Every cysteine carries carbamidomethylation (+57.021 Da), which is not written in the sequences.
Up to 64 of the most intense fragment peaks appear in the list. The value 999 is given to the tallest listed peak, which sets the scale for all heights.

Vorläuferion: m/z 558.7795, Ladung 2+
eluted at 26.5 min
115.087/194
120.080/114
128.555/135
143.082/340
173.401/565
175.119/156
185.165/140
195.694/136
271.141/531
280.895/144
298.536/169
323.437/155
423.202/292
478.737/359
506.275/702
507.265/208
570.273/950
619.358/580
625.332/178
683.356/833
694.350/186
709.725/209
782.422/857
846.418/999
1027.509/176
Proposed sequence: AAQYIFTM[Oxidation]R
Match confidence: high, 99%
Next best: none found
Formula: C50H77N13O14S; Theoretical neutral mass: 1115.5434 Da; Protein match: Energy-dependent translational throttle protein EttA (ettA, A0A0D8FU70); Organism: Ferrimicrobium acidiphilum; Precursor neutral mass: 1115.544 Da; Specificity: one end was not made by the enzyme; Stretches of unproven order: T7-M8
Assigned peaks: 175.119 [y1 +R]; 423.202 [y3 +TM[Oxidation]]; 570.273 [y4 +F]; 683.356 [y5 +I]; 846.418 [y6 +Y]; 143.082 [b2 +AA]; 271.141 [b3 +Q]; 506.275 [y4-CH4SO]; 619.358 [y5-CH4SO]; 782.422 [y6-CH4SO]; 478.737 [y7-H2O++]; 1027.509 [y8-H2O]; 115.087 [a2]; 120.080 [imm(F)]

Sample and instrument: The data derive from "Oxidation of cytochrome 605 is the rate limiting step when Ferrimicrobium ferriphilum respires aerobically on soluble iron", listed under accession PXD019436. Material from Ferrimicrobium acidiphilum DSM 19497 was analysed. The sample: run type: fraction series; strain: DSM 19497; material: cells; fraction: basic reverse phase fraction 10. Enzyme: trypsin. Acquired on Orbitrap Fusion with HCD.